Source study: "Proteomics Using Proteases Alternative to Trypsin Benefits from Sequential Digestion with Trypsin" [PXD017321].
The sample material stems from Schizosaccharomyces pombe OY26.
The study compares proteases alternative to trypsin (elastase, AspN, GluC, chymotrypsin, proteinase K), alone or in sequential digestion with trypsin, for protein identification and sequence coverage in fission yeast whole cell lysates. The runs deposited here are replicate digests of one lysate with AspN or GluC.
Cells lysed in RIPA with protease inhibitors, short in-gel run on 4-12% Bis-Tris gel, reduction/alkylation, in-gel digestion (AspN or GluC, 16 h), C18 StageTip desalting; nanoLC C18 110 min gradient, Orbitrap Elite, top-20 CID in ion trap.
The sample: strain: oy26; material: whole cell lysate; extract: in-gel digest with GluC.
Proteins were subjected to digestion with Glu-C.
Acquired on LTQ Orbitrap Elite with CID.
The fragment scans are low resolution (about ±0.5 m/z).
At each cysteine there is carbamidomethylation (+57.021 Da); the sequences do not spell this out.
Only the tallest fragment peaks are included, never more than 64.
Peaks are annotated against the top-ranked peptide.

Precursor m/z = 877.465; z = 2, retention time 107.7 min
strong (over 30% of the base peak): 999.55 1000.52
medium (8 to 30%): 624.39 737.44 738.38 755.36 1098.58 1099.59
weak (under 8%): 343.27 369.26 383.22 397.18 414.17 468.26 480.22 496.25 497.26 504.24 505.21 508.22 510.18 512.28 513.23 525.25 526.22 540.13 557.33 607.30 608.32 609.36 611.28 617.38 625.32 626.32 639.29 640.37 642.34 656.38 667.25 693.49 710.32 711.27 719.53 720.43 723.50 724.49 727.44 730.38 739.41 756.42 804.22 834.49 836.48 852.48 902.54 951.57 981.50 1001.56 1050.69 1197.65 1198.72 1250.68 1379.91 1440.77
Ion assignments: y4 504.24; y5 +L 617.38; y6 +I 730.38; y8 +GD 902.54; y9 +P 999.55; y10 +V 1098.58; y11 +V 1197.65; y13 +NE 1440.77; b5 557.33; b6 +V 656.38; b7 +V 755.36; b8 +P 852.48; b12 1250.68; y9-H2O 981.50; b5-NH3 540.13; b6-NH3 639.29; b7-H2O 737.44; b7-NH3 738.38; b8-H2O 834.49; y4 M+1 505.21; b6-NH3 M+1 640.37; b7-NH3 M+1 739.41; y9 M+1 1000.52; y10 M+1 1099.59; y11 M+1 1198.72
Best hit: LEANEVVPGDILKLDE
Probability correct: 0.99
Runners-up: none
Molecular formula: C77H128N18O28; Calculated mass: 1752.9145 Da; Backbone bonds with an ion: 8 of 15; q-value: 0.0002; Species: Schizosaccharomyces pombe; Precursor neutral mass: 1752.915 Da; Order not fixed by the main ion series: L1-A3, N4-E5, G9-D10, K13-E16